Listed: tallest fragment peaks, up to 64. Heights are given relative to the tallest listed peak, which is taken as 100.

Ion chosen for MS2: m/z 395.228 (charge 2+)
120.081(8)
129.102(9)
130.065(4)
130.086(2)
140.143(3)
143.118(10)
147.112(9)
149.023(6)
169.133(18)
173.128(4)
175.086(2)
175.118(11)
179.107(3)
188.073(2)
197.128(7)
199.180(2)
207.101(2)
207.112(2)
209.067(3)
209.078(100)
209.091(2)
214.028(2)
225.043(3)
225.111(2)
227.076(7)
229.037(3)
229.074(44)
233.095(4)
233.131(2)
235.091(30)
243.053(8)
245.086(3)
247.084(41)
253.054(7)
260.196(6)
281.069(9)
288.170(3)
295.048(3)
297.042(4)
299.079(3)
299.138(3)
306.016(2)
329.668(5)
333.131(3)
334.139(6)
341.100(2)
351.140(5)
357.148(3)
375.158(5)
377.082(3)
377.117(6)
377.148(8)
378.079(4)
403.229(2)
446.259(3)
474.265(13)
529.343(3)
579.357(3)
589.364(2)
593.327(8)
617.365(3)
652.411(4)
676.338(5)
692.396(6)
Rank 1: PVFGELK
Match confidence: 70%
Not ruled out: another sequence or form (30%)
Neutral mass: 788.441 Da
Annotation: 120.081 -> immonium F | 129.102 -> y1-H2O | 130.086 -> y1-NH3 | 147.112 -> y1 | 169.133 -> a2 | 197.128 -> b2 | 260.196 -> y2 | 446.259 -> y4 | 593.327 -> y5 | 692.396 -> y6

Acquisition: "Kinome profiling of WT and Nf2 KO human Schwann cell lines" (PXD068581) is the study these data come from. Organism: Homo sapiens. Recorded for this sample: strain: hTERT ipn02.3 2lambda Schwann cell line; material: cultured Schwann cells; genotype: NF2 knockout; clone: NF2 knockout clone 3; medium: DMEM with 10% fetal bovine serum; extract: multiplexed kinase inhibitor bead (MIB) enrichment. The proteins were cleaved with trypsin. MS/MS on Q Exactive HF, fragmentation by HCD.